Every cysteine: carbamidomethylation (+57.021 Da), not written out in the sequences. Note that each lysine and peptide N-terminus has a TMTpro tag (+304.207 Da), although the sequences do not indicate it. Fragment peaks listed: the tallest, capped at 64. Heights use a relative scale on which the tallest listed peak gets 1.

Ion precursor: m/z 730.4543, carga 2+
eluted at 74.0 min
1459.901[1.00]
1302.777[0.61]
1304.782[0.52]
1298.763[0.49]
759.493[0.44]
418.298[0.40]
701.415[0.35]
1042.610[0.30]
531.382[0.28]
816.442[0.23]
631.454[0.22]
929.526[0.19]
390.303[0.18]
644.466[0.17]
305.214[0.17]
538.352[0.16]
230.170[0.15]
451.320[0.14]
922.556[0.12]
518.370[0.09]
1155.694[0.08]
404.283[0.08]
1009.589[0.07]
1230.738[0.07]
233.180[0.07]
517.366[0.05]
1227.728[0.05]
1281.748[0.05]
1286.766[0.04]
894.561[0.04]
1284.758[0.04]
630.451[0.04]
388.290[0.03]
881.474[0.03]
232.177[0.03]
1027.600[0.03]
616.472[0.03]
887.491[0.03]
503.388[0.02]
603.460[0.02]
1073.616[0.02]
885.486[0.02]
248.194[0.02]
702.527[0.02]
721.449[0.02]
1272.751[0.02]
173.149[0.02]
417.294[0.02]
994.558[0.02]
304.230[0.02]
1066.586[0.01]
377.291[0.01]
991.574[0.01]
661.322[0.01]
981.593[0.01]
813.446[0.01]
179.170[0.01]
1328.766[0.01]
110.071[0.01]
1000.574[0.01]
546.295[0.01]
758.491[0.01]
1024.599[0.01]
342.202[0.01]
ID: ILLDYSK (more likely than not) / ILDLYSK (less likely)
Two adjacent residues could be the other way round.
Marked peaks, assuming the first: 451.320 y1+, 538.352 y2+, 701.415 y3+, 816.442 y4+, 929.526 y5+, 1042.610 y6+, 418.298 b1+, 531.382 b2+, 644.466 b3+, 759.493 b4+, 922.556 b5+, 1009.589 b6+, 1024.599 y6-H2O+, 991.574 b6-H2O+, 390.303 a1+, 503.388 a2+, 616.472 a3+, 894.561 a5+, 981.593 a6+, 721.449 parent-H2O++, 1459.901 parent+, 342.202 int(LLD), 305.214 whole tag

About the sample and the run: In terms of species, the sample is from Rattus norvegicus. Sample conditions: material: hippocampus; time: young adult (8 weeks old at start); tmt mix: ethanol gavage and water gavage rats; fraction: 16. Enzymatic digestion was performed using trypsin. The mass spectrometer used for acquisition was Q Exactive HF.